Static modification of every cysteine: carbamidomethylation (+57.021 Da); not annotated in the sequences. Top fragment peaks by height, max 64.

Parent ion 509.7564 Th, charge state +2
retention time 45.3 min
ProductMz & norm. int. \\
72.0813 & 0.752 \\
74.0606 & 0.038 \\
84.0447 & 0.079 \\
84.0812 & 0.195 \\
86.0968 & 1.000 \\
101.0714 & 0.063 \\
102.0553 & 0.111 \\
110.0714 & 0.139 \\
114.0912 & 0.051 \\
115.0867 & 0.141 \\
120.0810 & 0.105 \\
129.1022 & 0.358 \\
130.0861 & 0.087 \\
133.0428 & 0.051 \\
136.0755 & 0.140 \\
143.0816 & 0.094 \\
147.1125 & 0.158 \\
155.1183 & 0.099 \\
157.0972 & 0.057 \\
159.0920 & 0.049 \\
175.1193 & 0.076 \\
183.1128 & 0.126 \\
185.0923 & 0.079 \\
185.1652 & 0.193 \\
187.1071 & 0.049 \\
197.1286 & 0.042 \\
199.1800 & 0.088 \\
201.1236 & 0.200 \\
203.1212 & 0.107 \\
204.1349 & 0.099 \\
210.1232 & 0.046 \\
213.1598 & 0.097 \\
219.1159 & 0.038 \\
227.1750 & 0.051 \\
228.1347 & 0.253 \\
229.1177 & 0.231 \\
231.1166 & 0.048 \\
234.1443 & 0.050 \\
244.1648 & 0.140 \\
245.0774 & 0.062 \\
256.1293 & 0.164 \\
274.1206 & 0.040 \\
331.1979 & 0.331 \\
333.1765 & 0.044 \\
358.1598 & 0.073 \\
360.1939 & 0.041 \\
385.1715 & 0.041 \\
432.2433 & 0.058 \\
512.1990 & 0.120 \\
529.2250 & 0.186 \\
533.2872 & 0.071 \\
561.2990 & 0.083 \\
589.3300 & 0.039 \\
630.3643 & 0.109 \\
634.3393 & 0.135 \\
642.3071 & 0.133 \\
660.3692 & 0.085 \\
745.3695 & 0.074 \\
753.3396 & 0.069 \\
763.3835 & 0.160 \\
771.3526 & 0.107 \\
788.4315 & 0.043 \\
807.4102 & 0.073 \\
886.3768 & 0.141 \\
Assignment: (+27.99)-AGVETTTPSK (prob. 0.85)
Modified residues: formylation on the N-terminus | Chemical formula: C42H71N11O18 | Monoisotopic mass: 1017.4979 Da | Precursor error: +0.4 ppm | Matched intensity: 38% | Bond coverage: 7 of 9 | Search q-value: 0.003
Ions assigned: 72.0813 (imm. V) | 129.1022 (y1-H2O) | 331.1979 (y3) | 228.1347 (a3) | 84.0812 (imm. K-NH3) | 256.1293 (b3) | 763.3835 (y7) | 147.1125 (y1) | 634.3393 (y6) | 102.0553 (imm. E) | 130.0861 (y1-NH3) | 84.0447 (imm. E-H2O) | 745.3695 (y7-H2O) | 533.2872 (y5) | 432.2433 (y4) | 234.1443 (y2) | 385.1715 (b4) | 74.0606 (imm. T)

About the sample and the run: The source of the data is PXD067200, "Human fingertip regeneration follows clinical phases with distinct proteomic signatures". Organism: Homo sapiens. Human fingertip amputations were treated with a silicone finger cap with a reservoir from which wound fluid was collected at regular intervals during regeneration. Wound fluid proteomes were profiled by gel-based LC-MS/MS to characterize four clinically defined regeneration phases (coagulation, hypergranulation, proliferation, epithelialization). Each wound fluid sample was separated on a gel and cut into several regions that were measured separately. Digestion: trypsin. MS used: Q Exactive HF.